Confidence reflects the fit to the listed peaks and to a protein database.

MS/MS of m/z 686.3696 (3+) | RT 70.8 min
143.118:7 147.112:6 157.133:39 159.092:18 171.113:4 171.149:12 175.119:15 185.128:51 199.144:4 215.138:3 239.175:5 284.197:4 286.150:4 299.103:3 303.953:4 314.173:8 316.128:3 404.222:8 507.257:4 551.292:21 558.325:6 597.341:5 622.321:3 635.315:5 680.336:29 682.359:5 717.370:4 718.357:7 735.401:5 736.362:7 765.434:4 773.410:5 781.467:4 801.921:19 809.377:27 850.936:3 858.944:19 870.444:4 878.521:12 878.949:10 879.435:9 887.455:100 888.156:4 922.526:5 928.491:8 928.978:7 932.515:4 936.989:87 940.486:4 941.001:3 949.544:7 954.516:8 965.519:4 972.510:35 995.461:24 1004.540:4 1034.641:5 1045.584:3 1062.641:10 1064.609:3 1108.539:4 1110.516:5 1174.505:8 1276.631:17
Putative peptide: LAVGNGLRPAIWEEFTQR
Probability correct: 99%
Mods: none; Chemical formula: C93H145N27O26; Theoretical neutral mass: 2056.0854 Da; Error: +0.8 ppm; Bond coverage: 15 of 17; Precursor neutral mass: 2056.087 Da; Stretches of unproven order: L7-R8, T16-Q17
Peak identities: y15(2+) at 887.455; y16(2+) at 936.989; b2 at 185.128; a2 at 157.133; y17(2+) at 972.510; y5 at 680.336; y6 at 809.377; y7 at 995.461; y4 at 551.292; y13(2+) at 801.921; y14(2+) at 858.944; W immonium at 159.092; y10 at 1276.631; y1 at 175.119; b9 at 878.521; b11 at 1062.641; y15-NH3(2+) at 878.949; y3 at 404.222; int AV-CO at 143.118; a11 at 1034.641; y12(2+) at 773.410; y8 at 1108.539; int AV at 171.113; b3 at 284.197; b8 at 781.467; y2-NH3 at 286.150; int WE at 316.128

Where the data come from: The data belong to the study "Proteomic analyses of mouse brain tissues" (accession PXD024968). The origin of the sample is Mus musculus. Proteolysis was carried out with trypsin. Instrument: Q Exactive HF (fragmentation by HCD).